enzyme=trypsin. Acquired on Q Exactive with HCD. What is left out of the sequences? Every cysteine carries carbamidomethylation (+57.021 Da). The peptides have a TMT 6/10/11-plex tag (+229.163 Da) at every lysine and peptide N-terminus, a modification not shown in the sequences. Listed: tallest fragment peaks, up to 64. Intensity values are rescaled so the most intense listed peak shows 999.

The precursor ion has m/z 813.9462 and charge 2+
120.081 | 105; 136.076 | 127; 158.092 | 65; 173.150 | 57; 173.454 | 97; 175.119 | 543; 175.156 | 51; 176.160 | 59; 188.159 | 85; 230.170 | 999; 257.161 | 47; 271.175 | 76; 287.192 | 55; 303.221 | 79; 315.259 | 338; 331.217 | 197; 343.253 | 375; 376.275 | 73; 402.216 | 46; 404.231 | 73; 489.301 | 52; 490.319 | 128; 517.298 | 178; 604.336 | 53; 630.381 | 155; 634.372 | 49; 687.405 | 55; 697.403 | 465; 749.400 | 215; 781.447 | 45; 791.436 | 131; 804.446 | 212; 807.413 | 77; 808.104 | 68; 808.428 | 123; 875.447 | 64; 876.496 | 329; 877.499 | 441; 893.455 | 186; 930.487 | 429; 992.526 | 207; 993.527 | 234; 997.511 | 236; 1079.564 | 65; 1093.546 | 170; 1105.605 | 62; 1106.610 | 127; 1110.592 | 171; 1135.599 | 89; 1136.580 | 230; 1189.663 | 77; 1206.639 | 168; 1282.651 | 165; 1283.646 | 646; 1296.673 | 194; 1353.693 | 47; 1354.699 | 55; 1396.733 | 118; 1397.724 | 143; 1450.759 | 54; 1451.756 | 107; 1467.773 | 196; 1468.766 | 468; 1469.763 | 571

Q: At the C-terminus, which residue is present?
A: R, arginine.

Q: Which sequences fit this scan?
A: TWLGQDYLFVR [99%]

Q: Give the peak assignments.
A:
175.119 y1
697.403 y5
997.511 y8
1110.592 y9
1296.673 y10
331.217 b1
517.298 b2
630.381 b3
687.405 b4
930.487 b6
1093.546 b7
1206.639 b8
1353.693 b9
158.092 y1-NH3
257.161 y2-NH3
404.231 y3-NH3
303.221 a1
489.301 a2
120.081 F immonium
136.076 Y immonium
230.170 whole tag
1354.699 b9 13C

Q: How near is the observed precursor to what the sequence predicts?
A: m/z (calc) = 813.9457; error = +0.6 ppm.

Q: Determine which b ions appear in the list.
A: b1, b2, b3, b4, b6, b7, b8 and b9.

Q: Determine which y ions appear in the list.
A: y1, y5, y8, y9 and y10.